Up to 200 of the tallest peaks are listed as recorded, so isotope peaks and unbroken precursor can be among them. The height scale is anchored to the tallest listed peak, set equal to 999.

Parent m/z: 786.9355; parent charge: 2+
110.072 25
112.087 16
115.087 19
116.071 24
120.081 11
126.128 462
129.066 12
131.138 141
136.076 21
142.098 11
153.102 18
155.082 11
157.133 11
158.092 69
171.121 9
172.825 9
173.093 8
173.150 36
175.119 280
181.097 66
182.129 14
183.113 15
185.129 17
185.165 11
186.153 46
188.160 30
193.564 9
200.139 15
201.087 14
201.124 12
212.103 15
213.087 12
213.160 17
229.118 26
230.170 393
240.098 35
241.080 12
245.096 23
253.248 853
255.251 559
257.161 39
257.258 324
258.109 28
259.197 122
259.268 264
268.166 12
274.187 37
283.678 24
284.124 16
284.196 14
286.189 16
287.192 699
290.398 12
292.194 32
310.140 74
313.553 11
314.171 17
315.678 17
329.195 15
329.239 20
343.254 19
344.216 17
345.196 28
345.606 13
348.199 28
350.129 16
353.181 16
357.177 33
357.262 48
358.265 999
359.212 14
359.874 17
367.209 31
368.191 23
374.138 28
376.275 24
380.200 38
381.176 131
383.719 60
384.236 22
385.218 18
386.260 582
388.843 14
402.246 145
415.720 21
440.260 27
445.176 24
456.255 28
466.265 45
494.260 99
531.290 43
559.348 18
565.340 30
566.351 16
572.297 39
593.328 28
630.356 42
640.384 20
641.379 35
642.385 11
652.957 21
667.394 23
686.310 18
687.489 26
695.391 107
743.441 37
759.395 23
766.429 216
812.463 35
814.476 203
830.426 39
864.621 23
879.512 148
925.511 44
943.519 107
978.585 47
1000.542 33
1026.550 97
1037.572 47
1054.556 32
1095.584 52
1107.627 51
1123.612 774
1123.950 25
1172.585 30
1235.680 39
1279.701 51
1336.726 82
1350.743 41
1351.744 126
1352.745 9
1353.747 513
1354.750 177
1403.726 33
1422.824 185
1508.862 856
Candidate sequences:
#1 (tmt)-GVPM(ox)EALVEQVR (0.99)
Precursor error: +1.3 ppm | Neutral mass: 1571.856 Da | Residues whose order the peaks leave open: P3-M4
Peak annotations: 112.09 (Imm-R-NH3) | 126.13 (reporter ion) | 131.14 (reporter ion) | 158.09 (y1-NH3) | 175.12 (y1) | 230.17 (intact tag) | 257.16 (y2-NH3) | 259.20 (a1) | 274.19 (y2) | 284.20 (int. ALV) | 287.19 (b1) | 314.17 (int. EAL) | 357.18 (int. VEQ) | 358.27 (a2) | 374.14 (int. PM(ox)E) | 384.24 (y3-H2O) | 385.22 (y3-NH3) | 386.26 (b2) | 402.25 (y3) | 445.18 (int. PM(ox)EA) | 531.29 (y4) | 566.35 (b4-CH4SO) | 630.36 (b4) | 695.39 (b5-CH4SO) | 743.44 (y6) | 759.40 (b5) | 766.43 (b6-CH4SO) | 814.48 (y7) | 830.43 (b6) | 879.51 (b7-CH4SO) | 925.51 (b7-H2O) | 943.52 (b7) | 978.59 (b8-CH4SO) | 1107.63 (b9-CH4SO) | 1123.61 (y10-CH4SO) | 1235.68 (b10-CH4SO)

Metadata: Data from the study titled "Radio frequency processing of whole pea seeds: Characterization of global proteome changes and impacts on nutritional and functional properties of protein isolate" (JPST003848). organism=Lathyrus oleraceus subsp. oleraceus. Sample details: material: seed protein isolate. Peptides were generated by digestion with trypsin. Instrument of acquisition: Q Exactive.